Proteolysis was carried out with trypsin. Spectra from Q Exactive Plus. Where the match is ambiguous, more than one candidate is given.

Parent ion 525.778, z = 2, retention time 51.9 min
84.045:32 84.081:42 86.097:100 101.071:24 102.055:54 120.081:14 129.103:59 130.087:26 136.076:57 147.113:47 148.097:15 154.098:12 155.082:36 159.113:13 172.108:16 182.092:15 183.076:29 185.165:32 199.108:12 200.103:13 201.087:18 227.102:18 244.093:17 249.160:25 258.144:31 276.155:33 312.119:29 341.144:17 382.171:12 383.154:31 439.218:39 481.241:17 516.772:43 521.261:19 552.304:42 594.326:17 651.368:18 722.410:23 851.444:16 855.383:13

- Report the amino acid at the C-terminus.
  K = lysine.

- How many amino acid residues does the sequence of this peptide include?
  Peptide length = 9 residues.

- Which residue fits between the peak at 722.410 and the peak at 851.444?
  Delta = 129.034; match: glutamate (E) (residue mass 129.043).

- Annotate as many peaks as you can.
  147.113 is y1; 276.155 is y2; 439.218 is y3; 552.304 is y4; 651.368 is y5; 722.410 is y6; 851.444 is y7; 200.103 is b2; 129.103 is y1-18; 130.087 is y1-17; 258.144 is y2-18; 182.092 is b2-18; 183.076 is b2-17; 312.119 is b3-17; 382.171 is b4-18; 383.154 is b4-17; 481.241 is b5-18; 594.326 is b6-18; 101.071 is a1; 172.108 is a2; 516.772 is parent-18^2; 201.087 is internal-AE; 84.045 is E-18 immonium; 84.081 is K-17 immonium; 86.097 is L/I immonium; 102.055 is E immonium; 136.076 is Y immonium

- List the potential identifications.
  QAEAVLYEK
Reliability: 99%
Other candidates: -

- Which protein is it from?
  Flotillin-like protein 1 (FLOT1, Q501E6), residues 323 to 331 (not unique: other genes encoding it, 5).

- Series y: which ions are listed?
  y1, y2, y3, y4, y5, y6 and y7.

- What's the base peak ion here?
  The ion at m/z 86.097 is L/I immonium, corresponding to the immonium ion of leucine or isoleucine.